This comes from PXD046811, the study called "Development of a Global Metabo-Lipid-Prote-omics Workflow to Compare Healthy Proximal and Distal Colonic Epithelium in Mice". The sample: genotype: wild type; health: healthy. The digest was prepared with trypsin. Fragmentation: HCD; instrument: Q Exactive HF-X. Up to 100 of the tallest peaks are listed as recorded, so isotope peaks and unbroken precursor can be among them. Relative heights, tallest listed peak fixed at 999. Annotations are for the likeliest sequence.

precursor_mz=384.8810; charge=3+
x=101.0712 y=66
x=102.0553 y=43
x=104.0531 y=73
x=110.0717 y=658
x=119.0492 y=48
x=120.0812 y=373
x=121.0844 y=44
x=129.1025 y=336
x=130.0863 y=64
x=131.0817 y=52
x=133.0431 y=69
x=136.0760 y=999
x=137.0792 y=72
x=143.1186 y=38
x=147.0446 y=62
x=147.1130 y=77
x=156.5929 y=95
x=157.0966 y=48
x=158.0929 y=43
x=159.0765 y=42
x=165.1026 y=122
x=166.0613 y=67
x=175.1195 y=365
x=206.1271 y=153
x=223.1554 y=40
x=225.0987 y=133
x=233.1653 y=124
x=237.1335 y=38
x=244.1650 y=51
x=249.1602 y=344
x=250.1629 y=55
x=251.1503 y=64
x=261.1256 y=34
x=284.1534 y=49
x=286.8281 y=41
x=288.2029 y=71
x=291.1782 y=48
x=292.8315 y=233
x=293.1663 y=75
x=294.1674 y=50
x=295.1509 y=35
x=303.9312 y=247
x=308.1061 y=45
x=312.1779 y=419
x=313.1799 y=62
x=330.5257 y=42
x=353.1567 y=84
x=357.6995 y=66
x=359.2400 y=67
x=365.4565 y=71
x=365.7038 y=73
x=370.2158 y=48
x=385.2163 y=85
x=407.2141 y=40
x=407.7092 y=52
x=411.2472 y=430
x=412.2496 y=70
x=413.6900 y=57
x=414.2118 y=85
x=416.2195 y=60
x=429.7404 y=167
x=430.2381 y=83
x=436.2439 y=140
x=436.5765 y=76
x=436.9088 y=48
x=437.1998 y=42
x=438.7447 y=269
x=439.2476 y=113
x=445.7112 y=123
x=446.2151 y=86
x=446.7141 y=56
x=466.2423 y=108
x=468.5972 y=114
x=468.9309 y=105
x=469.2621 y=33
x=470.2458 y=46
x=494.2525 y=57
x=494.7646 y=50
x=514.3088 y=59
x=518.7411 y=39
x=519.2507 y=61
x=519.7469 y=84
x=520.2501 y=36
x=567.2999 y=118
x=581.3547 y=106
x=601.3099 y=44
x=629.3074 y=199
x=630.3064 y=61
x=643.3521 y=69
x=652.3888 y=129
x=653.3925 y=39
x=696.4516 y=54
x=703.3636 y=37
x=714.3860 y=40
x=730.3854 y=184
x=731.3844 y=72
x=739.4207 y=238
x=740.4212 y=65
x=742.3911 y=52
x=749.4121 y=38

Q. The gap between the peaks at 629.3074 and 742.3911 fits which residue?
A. The spacing comes out at 113.0837. That corresponds to leucine or isoleucine (L/I), residue mass 113.0841.

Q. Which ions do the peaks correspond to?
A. y1 at 175.1195 | y2 at 312.1779 | y2^2+ at 156.5929 | y3 at 411.2472 | y3^2+ at 206.1271 | y5 at 581.3547 | y5^2+ at 291.1782 | y6 at 652.3888 | y7 at 739.4207 | y7^2+ at 370.2158 | y8^2+ at 438.7447 | y8^3+ at 292.8315 | y9^3+ at 330.5257 | b3 at 414.2118 | b6 at 629.3074 | b7 at 742.3911 | y1-17 at 158.0929 | y2-18 at 294.1674 | y2-17 at 295.1509 | y8-18^2+ at 429.7404 | a2 at 249.1602 | a6 at 601.3099 | int SA-28 at 131.0817 | int SA at 159.0765 | int IH-28 at 223.1554 | int HS at 225.0987 | int VH at 237.1335 | int IH at 251.1503 | int HSAG at 353.1567 | H immonium at 110.0717 | Y immonium at 136.0760 | Y immonium isotope at 137.0792 | a2 isotope at 250.1629 | y8^3+ isotope at 293.1663 | y2 isotope at 313.1799 | y3 isotope at 412.2496 | y8-18^2+ isotope at 430.2381 | y8^2+ isotope at 439.2476 | b6 isotope at 630.3064 | y6 isotope at 653.3925 | y7 isotope at 740.4212

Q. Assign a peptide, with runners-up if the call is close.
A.
* YIHSAGIVHR | 99%